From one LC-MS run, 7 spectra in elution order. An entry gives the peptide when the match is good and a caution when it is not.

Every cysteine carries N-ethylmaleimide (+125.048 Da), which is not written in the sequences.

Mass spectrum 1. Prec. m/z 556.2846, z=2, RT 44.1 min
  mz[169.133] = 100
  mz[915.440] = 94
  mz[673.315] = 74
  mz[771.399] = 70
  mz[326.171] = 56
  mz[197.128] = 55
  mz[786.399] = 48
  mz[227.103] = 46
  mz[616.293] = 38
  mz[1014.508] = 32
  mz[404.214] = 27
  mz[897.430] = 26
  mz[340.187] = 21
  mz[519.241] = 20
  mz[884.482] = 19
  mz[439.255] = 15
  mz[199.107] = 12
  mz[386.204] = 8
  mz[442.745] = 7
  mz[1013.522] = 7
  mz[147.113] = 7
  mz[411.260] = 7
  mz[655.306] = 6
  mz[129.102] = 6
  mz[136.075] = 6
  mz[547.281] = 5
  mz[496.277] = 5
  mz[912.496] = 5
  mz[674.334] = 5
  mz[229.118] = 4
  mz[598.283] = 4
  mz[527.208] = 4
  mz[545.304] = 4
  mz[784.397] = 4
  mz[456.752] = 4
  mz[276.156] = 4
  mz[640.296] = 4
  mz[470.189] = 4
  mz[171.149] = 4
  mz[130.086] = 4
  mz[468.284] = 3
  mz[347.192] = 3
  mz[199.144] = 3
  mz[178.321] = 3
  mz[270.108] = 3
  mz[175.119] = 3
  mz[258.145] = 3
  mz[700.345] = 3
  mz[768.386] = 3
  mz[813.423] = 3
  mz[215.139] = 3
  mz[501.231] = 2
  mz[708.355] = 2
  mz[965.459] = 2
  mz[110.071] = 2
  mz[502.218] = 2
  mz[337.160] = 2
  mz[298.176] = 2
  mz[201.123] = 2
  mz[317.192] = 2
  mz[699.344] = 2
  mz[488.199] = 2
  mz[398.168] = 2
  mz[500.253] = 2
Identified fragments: 616.293 = y6, 673.315 = y7, 786.399 = y8, 229.118 = b2, 326.171 = b3, 439.255 = b4, 496.277 = b5, 598.283 = y6-H2O, 655.306 = y7-H2O, 768.386 = y8-H2O, 201.123 = a2, 298.176 = a3, 411.260 = a4, 468.284 = a5, 547.281 = prec-H2O++, 386.204 = internal-ASLN
Candidate peptides:
#1 IDPLGDASLNP, 0.25

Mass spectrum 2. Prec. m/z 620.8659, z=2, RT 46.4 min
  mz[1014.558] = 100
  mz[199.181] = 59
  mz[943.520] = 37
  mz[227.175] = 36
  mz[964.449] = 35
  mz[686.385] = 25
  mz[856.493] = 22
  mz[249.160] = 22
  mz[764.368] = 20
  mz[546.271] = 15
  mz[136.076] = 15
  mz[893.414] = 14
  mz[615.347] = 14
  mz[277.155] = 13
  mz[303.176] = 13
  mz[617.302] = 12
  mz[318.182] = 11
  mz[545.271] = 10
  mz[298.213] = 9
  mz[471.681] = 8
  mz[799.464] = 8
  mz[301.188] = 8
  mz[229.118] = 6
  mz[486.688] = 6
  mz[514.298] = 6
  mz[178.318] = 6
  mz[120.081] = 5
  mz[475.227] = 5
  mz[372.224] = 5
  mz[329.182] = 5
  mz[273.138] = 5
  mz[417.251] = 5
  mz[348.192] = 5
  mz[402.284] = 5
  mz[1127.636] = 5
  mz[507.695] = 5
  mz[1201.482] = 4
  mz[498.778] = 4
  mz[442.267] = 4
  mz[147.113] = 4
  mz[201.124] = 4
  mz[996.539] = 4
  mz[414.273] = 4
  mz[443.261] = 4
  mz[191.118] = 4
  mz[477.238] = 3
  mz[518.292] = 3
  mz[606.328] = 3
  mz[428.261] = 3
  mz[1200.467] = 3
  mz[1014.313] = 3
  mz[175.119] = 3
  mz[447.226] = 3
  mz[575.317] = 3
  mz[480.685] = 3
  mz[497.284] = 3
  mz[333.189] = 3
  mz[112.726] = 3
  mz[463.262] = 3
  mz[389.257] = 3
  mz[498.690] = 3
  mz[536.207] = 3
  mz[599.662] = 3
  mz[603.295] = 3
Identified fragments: 147.113 = y1, 301.188 = y3, 372.224 = y4, 443.261 = y5, 514.298 = y6, 615.347 = y7, 686.385 = y8, 799.464 = y9, 856.493 = y10, 943.520 = y11, 1014.558 = y12, 1127.636 = y13, 227.175 = b2, 298.213 = b3, 442.267 = b5, 463.262 = y11-H2O++, 996.539 = y12-H2O, 498.778 = y12-H2O++, 199.181 = a2, 414.273 = a5, 329.182 = internal-IASG
Candidate peptides:
#1 IIASGLATAAAGPK, 0.99

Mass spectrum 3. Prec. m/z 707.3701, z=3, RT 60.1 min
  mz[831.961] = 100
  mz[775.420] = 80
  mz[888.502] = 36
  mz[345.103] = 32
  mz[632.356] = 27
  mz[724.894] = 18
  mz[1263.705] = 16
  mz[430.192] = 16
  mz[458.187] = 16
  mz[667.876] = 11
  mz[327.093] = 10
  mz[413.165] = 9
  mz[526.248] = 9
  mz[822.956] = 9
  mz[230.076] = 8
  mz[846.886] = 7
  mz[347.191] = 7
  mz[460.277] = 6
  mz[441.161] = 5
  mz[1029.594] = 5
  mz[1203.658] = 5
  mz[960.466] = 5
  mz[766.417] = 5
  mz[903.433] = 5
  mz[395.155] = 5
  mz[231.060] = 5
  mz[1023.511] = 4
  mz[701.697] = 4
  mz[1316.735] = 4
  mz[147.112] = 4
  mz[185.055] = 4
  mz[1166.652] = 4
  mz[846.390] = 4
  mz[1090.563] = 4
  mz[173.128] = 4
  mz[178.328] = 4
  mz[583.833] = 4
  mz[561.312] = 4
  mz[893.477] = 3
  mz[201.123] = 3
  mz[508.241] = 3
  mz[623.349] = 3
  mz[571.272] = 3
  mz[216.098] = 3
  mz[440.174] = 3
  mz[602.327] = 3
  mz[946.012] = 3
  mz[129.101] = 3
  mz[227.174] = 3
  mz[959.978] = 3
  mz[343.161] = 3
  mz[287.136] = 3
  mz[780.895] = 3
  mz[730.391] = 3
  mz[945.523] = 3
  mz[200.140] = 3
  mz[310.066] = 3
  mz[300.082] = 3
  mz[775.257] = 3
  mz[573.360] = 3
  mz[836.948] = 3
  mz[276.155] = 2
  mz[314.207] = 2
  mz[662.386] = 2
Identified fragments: 147.112 = y1, 276.155 = y2, 347.191 = y3, 460.277 = y4, 573.360 = y5, 1029.594 = y9, 1166.652 = y10, 583.833 = y10++, 1263.705 = y11, 632.356 = y11++, 667.876 = y12++, 724.894 = y13++, 775.420 = y14++, 831.961 = y15++, 888.502 = y16++, 945.523 = y17++, 231.060 = b2, 345.103 = b3, 458.187 = b4, 571.272 = b5, 129.101 = y1-H2O, 623.349 = y11-H2O++, 1316.735 = y12-H2O, 766.417 = y14-H2O++, 822.956 = y15-H2O++, 327.093 = b3-H2O, 440.174 = b4-H2O, 441.161 = b4-NH3, 430.192 = a4, 701.697 = prec-NH3+++, 216.098 = internal-TN, 227.174 = internal-II, 230.076 = internal-N[Deamidated]N, 287.136 = internal-TNA, 343.161 = internal-N[Deamidated]NI
Candidate peptides:
#1 DN[Deamidated]NIITNAPHTQQVLLAEK, 0.75
#2 DNN[Deamidated]IITNAPHTQQVLLAEK, 0.25
Too few site-determining ions to place the modification firmly.

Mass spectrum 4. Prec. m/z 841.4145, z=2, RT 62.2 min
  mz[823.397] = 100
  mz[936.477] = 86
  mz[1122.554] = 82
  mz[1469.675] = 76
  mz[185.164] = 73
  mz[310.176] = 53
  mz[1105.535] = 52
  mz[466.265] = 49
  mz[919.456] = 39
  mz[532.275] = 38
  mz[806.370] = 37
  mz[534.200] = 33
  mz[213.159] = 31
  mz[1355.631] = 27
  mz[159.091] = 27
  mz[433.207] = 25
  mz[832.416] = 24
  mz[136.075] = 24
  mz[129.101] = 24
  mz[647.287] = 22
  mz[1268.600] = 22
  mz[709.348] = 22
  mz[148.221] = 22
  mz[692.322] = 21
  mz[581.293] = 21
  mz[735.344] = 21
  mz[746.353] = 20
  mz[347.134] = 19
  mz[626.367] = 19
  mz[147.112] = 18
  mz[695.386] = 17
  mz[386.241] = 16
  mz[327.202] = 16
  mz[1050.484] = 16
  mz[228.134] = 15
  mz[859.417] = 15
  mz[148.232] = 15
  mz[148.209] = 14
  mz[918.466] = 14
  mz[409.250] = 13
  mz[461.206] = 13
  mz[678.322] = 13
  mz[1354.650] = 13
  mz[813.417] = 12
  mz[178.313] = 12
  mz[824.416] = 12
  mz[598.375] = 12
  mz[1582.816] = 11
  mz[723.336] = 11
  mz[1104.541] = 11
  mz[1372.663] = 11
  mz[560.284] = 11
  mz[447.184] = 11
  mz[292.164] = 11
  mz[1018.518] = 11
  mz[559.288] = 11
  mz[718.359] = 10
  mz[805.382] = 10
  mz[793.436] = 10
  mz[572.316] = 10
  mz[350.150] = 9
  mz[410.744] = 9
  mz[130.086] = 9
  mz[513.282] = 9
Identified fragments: no assignments
Candidate peptides: no reliable match

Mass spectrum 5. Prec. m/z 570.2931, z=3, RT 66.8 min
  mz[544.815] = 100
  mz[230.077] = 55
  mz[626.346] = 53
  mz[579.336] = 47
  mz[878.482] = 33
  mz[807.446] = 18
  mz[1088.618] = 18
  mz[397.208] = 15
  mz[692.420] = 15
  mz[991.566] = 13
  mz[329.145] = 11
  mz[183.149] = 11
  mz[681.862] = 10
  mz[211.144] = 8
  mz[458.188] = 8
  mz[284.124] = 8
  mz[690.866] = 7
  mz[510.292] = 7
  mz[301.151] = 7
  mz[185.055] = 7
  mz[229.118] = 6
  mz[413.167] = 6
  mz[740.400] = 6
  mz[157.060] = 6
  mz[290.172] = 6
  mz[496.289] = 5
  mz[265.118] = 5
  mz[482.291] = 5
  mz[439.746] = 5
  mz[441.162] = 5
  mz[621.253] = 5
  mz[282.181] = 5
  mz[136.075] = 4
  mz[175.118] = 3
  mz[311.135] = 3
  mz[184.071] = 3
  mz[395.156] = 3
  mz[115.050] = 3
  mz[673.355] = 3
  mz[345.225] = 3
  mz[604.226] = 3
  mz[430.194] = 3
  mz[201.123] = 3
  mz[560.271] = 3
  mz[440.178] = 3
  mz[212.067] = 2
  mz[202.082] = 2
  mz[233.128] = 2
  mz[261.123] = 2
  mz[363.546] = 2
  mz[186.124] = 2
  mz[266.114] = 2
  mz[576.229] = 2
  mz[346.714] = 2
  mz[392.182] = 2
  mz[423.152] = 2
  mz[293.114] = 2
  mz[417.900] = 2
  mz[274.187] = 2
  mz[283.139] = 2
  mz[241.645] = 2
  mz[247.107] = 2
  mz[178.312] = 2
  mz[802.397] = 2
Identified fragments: 175.118 = y1, 274.187 = y2, 345.225 = y3, 241.645 = y4++, 579.336 = y5, 290.172 = y5++, 692.420 = y6, 346.714 = y6++, 807.446 = y7, 878.482 = y8, 439.746 = y8++, 991.566 = y9, 496.289 = y9++, 1088.618 = y10, 544.815 = y10++, 626.346 = y11++, 690.866 = y12++, 740.400 = y13++, 230.077 = b2, 329.145 = b3, 458.188 = b4, 621.253 = b5, 681.862 = y12-H2O++, 212.067 = b2-H2O, 311.135 = b3-H2O, 440.178 = b4-H2O, 441.162 = b4-NH3, 604.226 = b5-NH3, 202.082 = a2, 301.151 = a3, 430.194 = a4, 183.149 = internal-PL-CO, 201.123 = internal-VE-CO, 211.144 = internal-PL, 229.118 = internal-VE, 233.128 = internal-YP-CO, 261.123 = internal-YP, 265.118 = internal-EY-CO, 282.181 = internal-PLA, 293.114 = internal-EY, 392.182 = internal-VEY, 397.208 = internal-PLAD, 510.292 = internal-PLADI, 136.075 = immonium Y
Candidate peptides:
#1 NN[Deamidated]VEYPLADIPHAVR, 0.80
#2 N[Deamidated]NVEYPLADIPHAVR, 0.20
Too few site-determining ions to place the modification firmly.

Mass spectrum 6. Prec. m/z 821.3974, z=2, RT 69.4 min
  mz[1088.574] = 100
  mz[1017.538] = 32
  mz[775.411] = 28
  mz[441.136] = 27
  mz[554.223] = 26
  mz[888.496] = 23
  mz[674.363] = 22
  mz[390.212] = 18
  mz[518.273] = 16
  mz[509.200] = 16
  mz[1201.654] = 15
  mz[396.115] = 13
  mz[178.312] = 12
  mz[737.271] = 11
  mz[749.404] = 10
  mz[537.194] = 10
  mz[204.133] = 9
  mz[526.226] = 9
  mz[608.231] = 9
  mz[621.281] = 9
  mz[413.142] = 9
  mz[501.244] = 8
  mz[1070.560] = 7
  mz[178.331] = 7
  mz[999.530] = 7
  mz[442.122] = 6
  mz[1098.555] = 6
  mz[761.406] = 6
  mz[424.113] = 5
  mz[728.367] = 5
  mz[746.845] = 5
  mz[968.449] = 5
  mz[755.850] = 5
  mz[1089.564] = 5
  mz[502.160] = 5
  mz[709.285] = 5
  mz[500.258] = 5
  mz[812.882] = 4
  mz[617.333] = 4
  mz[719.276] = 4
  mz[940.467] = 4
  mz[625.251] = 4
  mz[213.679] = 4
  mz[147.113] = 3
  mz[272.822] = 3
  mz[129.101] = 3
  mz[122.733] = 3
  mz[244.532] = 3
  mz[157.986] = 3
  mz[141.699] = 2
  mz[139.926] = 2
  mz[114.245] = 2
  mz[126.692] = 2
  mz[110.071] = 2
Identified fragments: 147.113 = y1, 204.133 = y2, 390.212 = y3, 518.273 = y4, 617.333 = y5, 674.363 = y6, 775.411 = y7, 888.496 = y8, 1017.538 = y9, 1088.574 = y10, 1201.654 = y11, 441.136 = b4, 554.223 = b5, 625.251 = b6, 129.101 = y1-H2O, 501.244 = y4-NH3, 999.530 = y9-H2O, 1070.560 = y10-H2O, 424.113 = b4-NH3, 537.194 = b5-NH3, 608.231 = b6-NH3, 737.271 = b7-NH3, 413.142 = a4, 526.226 = a5, 812.882 = prec-NH3++
Candidate peptides:
#1 ND[Dehydrated]DNIAELTGVQWGK, 0.45
#2 NDD[Dehydrated]NIAELTGVQWGK, 0.45
Too few site-determining ions to place the modification firmly.

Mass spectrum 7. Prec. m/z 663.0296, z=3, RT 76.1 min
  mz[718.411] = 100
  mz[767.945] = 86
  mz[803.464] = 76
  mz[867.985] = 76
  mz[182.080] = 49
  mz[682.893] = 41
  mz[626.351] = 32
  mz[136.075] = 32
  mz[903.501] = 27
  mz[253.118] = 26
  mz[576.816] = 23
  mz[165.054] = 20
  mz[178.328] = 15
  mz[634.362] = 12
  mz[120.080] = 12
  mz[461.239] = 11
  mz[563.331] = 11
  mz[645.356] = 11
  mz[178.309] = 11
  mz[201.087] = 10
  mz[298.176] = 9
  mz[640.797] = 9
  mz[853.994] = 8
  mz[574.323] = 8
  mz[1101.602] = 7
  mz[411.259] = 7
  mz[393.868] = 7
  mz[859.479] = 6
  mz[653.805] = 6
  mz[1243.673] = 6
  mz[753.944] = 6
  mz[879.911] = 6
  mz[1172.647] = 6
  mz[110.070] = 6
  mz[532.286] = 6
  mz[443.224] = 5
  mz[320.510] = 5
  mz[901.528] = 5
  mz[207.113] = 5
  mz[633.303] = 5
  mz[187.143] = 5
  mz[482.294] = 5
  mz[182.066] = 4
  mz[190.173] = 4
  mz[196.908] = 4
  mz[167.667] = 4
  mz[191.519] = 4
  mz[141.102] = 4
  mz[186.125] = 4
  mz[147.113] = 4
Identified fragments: 182.080 = y1, 253.118 = y2, 563.331 = b5, 634.362 = b6, 901.528 = b9, 576.816 = b11++, 626.351 = b12++, 682.893 = b13++, 718.411 = b14++, 767.945 = b15++, 803.464 = b16++, 867.985 = b17++, 903.501 = b18++, 859.479 = b17-NH3++, 186.125 = a2, 201.087 = internal-AE, 110.070 = immonium H, 136.075 = immonium Y
Candidate peptides:
#1 NVVHLAPVANHVLAVAEAY, 0.99

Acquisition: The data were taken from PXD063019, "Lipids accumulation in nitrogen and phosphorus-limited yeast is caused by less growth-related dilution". Species listed for the study: Yarrowia lipolytica and Rhodotorula toruloides. Recorded for this sample: strain: IFO0880; material: cells; method: label-free data-dependent acquisition, Orbitrap Fusion Lumos. Peptides were generated by digestion with trypsin. Frag. method: HCD.